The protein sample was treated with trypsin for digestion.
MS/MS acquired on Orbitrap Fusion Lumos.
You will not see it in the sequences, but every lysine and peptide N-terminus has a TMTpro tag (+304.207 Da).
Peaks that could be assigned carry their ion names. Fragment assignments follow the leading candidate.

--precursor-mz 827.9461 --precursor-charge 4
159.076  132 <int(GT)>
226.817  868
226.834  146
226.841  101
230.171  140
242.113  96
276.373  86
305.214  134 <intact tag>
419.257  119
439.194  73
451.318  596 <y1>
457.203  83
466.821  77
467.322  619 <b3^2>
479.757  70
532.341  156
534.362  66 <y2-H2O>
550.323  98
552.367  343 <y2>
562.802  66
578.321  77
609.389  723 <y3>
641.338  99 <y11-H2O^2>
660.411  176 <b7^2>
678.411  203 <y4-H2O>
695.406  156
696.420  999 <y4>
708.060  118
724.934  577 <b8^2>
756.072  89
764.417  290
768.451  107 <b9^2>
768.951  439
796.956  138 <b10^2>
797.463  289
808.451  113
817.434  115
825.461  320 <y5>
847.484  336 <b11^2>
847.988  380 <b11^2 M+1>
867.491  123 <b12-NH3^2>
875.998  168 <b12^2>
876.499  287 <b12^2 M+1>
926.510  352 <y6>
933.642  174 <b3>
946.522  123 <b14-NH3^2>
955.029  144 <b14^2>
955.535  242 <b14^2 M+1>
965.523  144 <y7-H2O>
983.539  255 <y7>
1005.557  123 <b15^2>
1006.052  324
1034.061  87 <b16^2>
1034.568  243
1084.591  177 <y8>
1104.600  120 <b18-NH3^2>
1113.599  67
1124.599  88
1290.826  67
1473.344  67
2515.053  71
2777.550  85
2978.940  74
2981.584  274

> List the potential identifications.
1. PVKPTSTESGTGTGTGTGTGTESGTK, 0.99

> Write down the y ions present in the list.
y1, y2, y3, y4, y5, y6, y7 and y8.